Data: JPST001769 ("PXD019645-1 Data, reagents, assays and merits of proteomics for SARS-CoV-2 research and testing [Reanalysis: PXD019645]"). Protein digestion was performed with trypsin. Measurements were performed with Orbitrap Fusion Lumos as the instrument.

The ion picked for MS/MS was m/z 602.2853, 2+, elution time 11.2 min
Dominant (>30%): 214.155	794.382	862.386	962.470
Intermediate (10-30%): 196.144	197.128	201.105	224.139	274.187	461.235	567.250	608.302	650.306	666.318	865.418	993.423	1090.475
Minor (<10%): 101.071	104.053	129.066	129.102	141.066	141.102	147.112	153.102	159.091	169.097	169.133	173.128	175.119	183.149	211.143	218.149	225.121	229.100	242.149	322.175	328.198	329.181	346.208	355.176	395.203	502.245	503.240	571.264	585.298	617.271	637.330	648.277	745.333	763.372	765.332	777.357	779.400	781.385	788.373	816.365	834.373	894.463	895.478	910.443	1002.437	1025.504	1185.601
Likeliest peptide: IPMPDFC[+57.0215]APR
ID confidence: 99%
Calculated monoisotopic mass: 1202.5576 Da
Bonds covered: 7 of 9
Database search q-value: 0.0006
Measured neutral mass: 1202.556 Da
Peak labels:
104.05,immonium M
175.12,y1
183.15,a2
211.14,b2
503.24,y4
650.31,y5
765.33,y6
862.39,y7
993.42,y8
1090.48,y9
Probably co-isolated: ELHSVASGIMLVGDGYR [z=3] - y3 395.20, y5 567.25, b6 637.33, y6 666.32, y7 779.40, b8 781.39, b9 894.46, y8 910.44, b10 1025.50